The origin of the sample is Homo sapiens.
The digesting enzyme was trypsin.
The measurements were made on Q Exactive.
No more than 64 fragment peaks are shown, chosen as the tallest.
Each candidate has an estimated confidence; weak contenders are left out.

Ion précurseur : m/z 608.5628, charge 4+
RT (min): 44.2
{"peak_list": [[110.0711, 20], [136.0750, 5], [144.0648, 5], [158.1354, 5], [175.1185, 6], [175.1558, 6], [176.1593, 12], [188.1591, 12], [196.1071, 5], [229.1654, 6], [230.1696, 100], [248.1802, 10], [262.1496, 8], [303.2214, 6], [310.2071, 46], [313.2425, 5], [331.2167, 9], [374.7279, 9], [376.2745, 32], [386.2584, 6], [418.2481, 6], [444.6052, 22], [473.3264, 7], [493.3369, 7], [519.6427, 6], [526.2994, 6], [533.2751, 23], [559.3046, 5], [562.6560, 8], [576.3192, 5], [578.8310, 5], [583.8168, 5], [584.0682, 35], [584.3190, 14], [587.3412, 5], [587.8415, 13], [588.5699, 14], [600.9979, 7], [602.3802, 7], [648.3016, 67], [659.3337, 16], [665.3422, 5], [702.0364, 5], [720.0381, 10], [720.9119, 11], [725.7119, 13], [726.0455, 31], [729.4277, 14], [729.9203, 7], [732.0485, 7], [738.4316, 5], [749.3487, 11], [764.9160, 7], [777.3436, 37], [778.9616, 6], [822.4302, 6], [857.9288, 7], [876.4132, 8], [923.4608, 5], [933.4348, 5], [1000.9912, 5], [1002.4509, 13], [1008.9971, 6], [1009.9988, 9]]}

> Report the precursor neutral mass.
Using (m/z − 1.00728) × 4, the mass is 2430.222 Da.

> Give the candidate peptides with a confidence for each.
(tmt)-TSDDEVGS(ph)PK(tmt)EESRK(tmt)
Reliability: 99%
Other possibilities: none close

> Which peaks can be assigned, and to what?
tag ion: 230.1696
a1: 303.2214
y3++: 310.2071
b1: 331.2167
y4++: 374.7279
y1: 376.2745
b2: 418.2481
y7+++: 444.6052
b3: 533.2751
prec-H3PO4++++: 584.0682
prec-H3PO4++++ iso1: 584.3190
y3-NH3: 602.3802
b4: 648.3016
y9-H3PO4++: 729.4277
a5: 749.3487
b5: 777.3436
y10-H3PO4++: 778.9616
b12-H3PO4++: 857.9288
b6: 876.4132
b7: 933.4348
b8-H3PO4: 1002.4509